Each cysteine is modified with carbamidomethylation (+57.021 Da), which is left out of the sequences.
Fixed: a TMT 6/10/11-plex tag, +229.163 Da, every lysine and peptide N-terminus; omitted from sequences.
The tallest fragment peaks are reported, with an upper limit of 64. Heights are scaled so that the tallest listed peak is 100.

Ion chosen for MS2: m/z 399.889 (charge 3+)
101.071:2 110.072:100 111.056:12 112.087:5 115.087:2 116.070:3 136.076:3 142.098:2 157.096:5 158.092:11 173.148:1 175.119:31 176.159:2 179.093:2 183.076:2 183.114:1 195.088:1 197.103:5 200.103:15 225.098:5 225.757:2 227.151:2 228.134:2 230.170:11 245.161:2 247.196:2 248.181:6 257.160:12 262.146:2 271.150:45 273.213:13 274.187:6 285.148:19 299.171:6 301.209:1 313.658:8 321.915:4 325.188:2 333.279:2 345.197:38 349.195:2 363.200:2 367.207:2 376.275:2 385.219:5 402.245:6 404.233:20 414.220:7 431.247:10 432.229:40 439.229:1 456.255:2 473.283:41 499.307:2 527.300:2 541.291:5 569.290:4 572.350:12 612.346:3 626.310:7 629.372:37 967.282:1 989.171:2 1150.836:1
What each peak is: y1 +R (175.119), y2 +V (274.187), y3 +Q (402.245), y4 +A (473.283), y5 +V (572.350), y6 +G (629.372), b1 +D (345.197), b2 +S (432.229), b3 +H (569.290), b3++ (285.148), b4 +G (626.310), b4++ (313.658), y1-NH3 (158.092), y2-NH3 (257.160), y3-NH3 (385.219), y4-NH3 (456.255), y6-NH3 (612.346), b2-H2O (414.220), a2 (404.233), a3 (541.291), GV internal (157.096), HG internal (195.088), SH-CO internal (197.103), AQ internal (200.103), SH internal (225.098), QV internal (228.134), VAQ internal (299.171), imm. Q (101.071), imm. H (110.072), imm. R-NH3 (112.087), cleaved tag (230.170)
Best candidate: DSHGVAQVR, high
PTMs: only the fixed ones; Explained intensity: 77%; Cleavages seen: 8 of 8; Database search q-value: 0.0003; Order not shown by the fragments: none

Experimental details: Organism: Homo sapiens. Sample conditions: material: lysate mix of HEK293, K-562, HepG2 cells and placenta; method: kinobeads pull-down, TMT labelled. The sample was digested using trypsin.